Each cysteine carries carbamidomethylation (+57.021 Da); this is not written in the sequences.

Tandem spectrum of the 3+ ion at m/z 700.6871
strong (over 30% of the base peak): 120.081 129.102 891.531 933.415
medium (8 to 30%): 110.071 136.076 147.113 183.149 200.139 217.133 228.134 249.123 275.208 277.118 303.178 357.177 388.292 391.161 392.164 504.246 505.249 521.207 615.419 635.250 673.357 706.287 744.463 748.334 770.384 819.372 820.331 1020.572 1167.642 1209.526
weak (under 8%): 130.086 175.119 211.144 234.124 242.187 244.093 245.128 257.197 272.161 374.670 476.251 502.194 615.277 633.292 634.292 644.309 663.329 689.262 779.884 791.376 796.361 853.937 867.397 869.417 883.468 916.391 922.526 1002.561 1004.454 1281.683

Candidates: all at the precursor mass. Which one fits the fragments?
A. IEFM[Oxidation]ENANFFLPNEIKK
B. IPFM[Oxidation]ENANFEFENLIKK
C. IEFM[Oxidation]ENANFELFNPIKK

Candidate B: IPFM[Oxidation]ENANFEFENLIKK.

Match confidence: high, 98%
Ions assigned: 120.081 -> immonium F; 129.102 -> y1-H2O; 130.086 -> y1-NH3; 147.113 -> y1; 183.149 -> a2; 200.139 -> internal NL-CO; 211.144 -> b2; 217.133 -> internal PF-CO; 228.134 -> internal NL; 242.187 -> internal IK; 244.093 -> internal EN; 245.128 -> internal PF; 249.123 -> internal FE-CO; 257.197 -> y2-H2O; 275.208 -> y2; 277.118 -> internal FE; 357.177 -> internal ENL; 388.292 -> y3; 391.161 -> internal NFE; 392.164 -> internal PFM[Oxidation]; 504.246 -> internal FENL; 505.249 -> b4; 521.207 -> internal PFM[Oxidation]E; 615.419 -> y5; 634.292 -> b5; 635.250 -> internal PFM[Oxidation]EN; 706.287 -> internal PFM[Oxidation]ENA; 744.463 -> y6; 748.334 -> b6; 791.376 -> a7; 819.372 -> b7; 869.417 -> b8-CH4SO; 891.531 -> y7; 916.391 -> b8-NH3; 933.415 -> b8; 1002.561 -> y8-H2O; 1020.572 -> y8; 1167.642 -> y9; 1209.526 -> b10; 1281.683 -> y10